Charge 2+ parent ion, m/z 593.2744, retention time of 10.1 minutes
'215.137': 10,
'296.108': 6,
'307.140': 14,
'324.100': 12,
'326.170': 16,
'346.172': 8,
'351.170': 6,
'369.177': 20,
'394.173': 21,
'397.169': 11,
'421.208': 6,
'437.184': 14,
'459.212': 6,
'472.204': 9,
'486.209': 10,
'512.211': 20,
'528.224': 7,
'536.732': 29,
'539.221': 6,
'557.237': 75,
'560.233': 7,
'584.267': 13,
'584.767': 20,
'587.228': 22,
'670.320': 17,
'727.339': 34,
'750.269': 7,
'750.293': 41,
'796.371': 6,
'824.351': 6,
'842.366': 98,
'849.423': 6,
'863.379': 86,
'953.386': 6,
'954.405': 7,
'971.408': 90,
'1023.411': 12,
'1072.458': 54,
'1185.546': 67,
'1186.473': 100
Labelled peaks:
215.137,b(2)
307.140,y(2)
326.170,b(3)-18
394.173,y(3)
421.208,GIYS internal
459.212,b(4)
486.209,y(8)^2
528.224,y(9)-17^2
536.732,y(9)^2
539.221,y(4)-18
557.237,y(4)
584.267,prec-18^2
584.767,prec-17^2
670.320,y(5)
727.339,y(6)
824.351,y(7)-18
842.366,y(7)
953.386,y(8)-18
971.408,y(8)
1072.458,y(9)
1185.546,prec
Shortlist:
- ITEN(+0.98)GIYSC(+57.02)K: 0.99
Modifications: deamidation on N4 and carbamidomethylation on C9
Elemental formula: C50H80N12O19S
Calculated monoisotopic mass: 1184.5383 Da
Precursor mass error: -3.4 ppm
Intensity explained: 60%
Backbone bonds with an ion: 8 of 9
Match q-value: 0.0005
Protein match: Pyrophosphate--fructose 6-phosphate 1-phosphotransferase (pfp, B2UM45)
Residues: 337-346
Neutral mass: 1184.534 Da

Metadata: Material from Akkermansia muciniphila ATCC BAA-835 was analysed. Sample conditions: strain: ATCC BAA-835; treatment: monoculture; medium: BHI base medium; material: cell pellet; time: 24 h. The sample was digested using trypsin. The peptides were measured on timsTOF Pro.